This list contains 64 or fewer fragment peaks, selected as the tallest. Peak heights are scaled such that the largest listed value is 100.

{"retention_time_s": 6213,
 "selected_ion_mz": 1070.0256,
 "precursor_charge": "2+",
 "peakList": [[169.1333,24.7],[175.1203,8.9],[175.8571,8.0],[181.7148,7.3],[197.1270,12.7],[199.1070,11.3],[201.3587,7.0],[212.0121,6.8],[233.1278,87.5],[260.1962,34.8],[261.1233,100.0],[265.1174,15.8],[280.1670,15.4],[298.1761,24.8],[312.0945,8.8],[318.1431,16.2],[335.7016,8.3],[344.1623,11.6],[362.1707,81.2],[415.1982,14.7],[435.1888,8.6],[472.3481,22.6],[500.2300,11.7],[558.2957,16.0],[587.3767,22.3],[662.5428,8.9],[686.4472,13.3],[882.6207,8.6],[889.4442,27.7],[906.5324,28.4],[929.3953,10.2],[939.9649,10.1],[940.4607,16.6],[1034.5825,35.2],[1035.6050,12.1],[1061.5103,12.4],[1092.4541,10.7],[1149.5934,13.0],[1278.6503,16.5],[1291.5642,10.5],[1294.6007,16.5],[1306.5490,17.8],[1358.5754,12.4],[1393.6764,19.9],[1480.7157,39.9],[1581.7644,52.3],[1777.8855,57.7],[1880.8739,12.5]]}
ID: PYTPVTSDEDQGYVDLVIK (secure)
Precursor error: -2.5 ppm
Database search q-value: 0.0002
Protein match: NADH-cytochrome b5 reductase 1 (CYB5R1, Q9UHQ9)
Residues: 97-115
Organism: Homo sapiens
Observed mass: 2138.037 Da
Residues the ladder does not order: P1-Y2, P4-V5, E9-D10, G12-Y13, L16-V17, I18-K19
Matched peaks: y2+ = 260.1962 | y4+ = 472.3481 | y5+ = 587.3767 | y6+ = 686.4472 | y8+ = 906.5324 | y9+ = 1034.5825 | y11+ = 1278.6503 | y12+ = 1393.6764 | y13+ = 1480.7157 | y14+ = 1581.7644 | y16+ = 1777.8855 | y16++ = 889.4442 | y17++ = 939.9649 | b2+ = 261.1233 | b3+ = 362.1707 | b5+ = 558.2957 | b3-H2O+ = 344.1623 | a2+ = 233.1278 | p-NH3++ = 1061.5103 | internal PV-CO = 169.1333 | internal PV = 197.1270 | internal TP = 199.1070 | internal YT = 265.1174 | internal TPV-H2O = 280.1670 | internal TPV = 298.1761 | internal GYVD = 435.1888 | y17++ M+1 = 940.4607

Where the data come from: organism=Homo sapiens. Conditions of this sample: material: retinal pigment epithelium, organelle-enriched fraction; clinical group: early AMD (Minnesota Grading System stage 2). The digesting enzyme was trypsin. Run on Orbitrap Fusion Lumos.